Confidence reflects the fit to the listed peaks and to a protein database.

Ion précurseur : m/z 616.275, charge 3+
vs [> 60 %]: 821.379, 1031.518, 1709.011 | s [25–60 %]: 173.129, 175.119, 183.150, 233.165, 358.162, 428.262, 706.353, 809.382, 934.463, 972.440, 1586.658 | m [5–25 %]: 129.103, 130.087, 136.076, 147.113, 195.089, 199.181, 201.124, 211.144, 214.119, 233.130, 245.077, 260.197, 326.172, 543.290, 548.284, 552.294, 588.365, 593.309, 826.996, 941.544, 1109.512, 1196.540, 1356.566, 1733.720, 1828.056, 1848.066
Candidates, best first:
1. LFTEC[+57.0215]SHYSEMISSR 99%
Chemical formula: C78H119N21O27S2
Intensity explained: 26%
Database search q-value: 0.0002
Protein: Pyruvate dehydrogenase (Ubiquinone) (poxB, A0ABY3YVT6)
Taxon: Streptomyces rimosus
Precursor neutral mass: 1845.803 Da
Peak identities: 175.119 is y1, 593.309 is y5, 809.382 is y7, 972.440 is y8, 1109.512 is y9, 1196.540 is y10, 1356.566 is y11, 1586.658 is y13, 1733.720 is y14, 233.165 is a2, 136.076 is imm(Y)

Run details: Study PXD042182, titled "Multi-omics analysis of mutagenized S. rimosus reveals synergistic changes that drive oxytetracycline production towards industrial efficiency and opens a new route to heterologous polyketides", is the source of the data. The sample was sourced from Streptomyces rimosus subsp. rimosus. Experimental condition: material: cells. Protease for the digest: trypsin. MS used: Q Exactive HF. Fragments with a clear isotope pattern were recalculated as singly charged ions.